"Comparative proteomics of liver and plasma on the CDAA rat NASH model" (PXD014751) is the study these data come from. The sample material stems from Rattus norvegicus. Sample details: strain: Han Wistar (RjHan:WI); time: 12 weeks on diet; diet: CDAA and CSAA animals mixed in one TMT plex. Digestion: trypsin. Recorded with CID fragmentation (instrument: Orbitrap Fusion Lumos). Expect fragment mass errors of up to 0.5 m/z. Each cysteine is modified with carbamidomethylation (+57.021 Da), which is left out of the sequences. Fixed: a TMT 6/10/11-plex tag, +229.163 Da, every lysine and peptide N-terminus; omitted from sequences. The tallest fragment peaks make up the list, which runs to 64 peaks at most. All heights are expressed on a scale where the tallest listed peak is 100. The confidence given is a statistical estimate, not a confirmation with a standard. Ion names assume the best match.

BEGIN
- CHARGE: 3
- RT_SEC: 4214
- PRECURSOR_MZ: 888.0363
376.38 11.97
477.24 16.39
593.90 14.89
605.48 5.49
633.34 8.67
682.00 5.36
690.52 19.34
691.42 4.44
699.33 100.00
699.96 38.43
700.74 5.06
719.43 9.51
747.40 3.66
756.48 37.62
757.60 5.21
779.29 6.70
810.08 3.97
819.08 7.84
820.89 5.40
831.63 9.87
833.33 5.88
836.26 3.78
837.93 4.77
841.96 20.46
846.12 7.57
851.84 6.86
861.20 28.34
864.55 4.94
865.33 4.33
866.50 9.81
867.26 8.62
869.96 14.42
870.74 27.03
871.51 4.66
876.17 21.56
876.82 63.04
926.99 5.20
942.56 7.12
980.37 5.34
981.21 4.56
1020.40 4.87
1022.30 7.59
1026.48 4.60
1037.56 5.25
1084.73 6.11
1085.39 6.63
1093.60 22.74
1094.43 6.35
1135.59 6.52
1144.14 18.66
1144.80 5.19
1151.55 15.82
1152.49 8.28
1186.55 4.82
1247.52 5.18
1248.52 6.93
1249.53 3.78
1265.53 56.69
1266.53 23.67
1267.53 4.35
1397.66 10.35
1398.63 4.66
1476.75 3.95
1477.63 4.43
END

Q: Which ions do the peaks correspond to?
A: {"376.38": "y1", "477.24": "y2", "593.90": "y7(2+)", "605.48": "y3", "633.34": "b11(2+)", "682.00": "b12(2+)", "699.33": "y9(2+)", "719.43": "y4", "747.40": "y10-H2O(2+)", "756.48": "y10(2+)", "779.29": "b5", "819.08": "b14(2+)", "836.26": "b6", "841.96": "y12(2+)", "866.50": "y5", "942.56": "y15(2+)", "980.37": "b8", "1026.48": "y6", "1037.56": "b9", "1093.60": "b18(2+) or y17-H2O(2+)", "1144.14": "b19(2+)", "1151.55": "b10", "1152.49": "b10 isotope", "1186.55": "y7", "1247.52": "b11-H2O", "1248.52": "b11-NH3", "1249.53": "b11-NH3 isotope", "1265.53": "b11", "1266.53": "b11 isotope", "1397.66": "y9", "1398.63": "y9 isotope", "1476.75": "b13", "1477.63": "b13 isotope"}

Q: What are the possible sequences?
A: DGGCCGGSGNNPNCCM(+15.99)NQTK [99%]

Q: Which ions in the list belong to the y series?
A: y1, y2, y3, y4, y5, y6, y7, y9, y10, y12 and y15.

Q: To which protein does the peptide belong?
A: Xanthine dehydrogenase/oxidase (Xdh, P22985), residues 165 to 184.

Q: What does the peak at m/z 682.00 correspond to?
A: At m/z 682.00 the ion is b12(2+), which denotes the first 12 residues (DGGCCGGSGNNP), charge 2+.